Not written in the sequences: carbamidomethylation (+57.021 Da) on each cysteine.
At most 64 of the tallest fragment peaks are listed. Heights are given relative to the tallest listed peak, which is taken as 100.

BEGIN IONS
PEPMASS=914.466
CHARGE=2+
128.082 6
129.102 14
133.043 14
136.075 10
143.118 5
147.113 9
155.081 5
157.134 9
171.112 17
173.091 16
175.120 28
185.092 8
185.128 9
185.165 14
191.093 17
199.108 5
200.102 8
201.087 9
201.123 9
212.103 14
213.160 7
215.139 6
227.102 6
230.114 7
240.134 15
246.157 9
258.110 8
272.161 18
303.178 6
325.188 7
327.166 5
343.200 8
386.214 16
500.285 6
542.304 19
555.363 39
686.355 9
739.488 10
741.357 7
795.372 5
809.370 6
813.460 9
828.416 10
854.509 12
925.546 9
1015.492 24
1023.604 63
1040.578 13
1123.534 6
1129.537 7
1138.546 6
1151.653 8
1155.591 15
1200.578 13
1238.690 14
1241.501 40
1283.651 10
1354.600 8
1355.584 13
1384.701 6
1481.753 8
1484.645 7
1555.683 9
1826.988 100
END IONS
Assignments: 175.120 y(1) | 386.214 y(4) | 542.304 y(6) | 813.460 y(9) | 1023.604 y(11) | 1151.653 y(13) | 1238.690 y(14) | 185.128 b(2) | 1015.492 b(10) | 1481.753 b(16)-H2O | 157.134 a(2) | 212.103 internal-GPG | 272.161 internal-ISA
Candidates, best first: {"ALEEM(ox)SGAPISAIGVGPGR": "strong, 90%"}
PTMs: oxidation on M5
Formula: C77H130N22O27S
Observed mass: 1826.917 Da
Order not shown by the fragments: A1-L2, E3-M5, G7-A8, P9-I10, S11-I13, G14-V15, G16-G18

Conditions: The biological source of the sample is Streptomyces rimosus subsp. rimosus. The protease used was trypsin. For these measurements the instrument was Q Exactive HF. Fragments with a clear isotope pattern were recalculated as singly charged ions.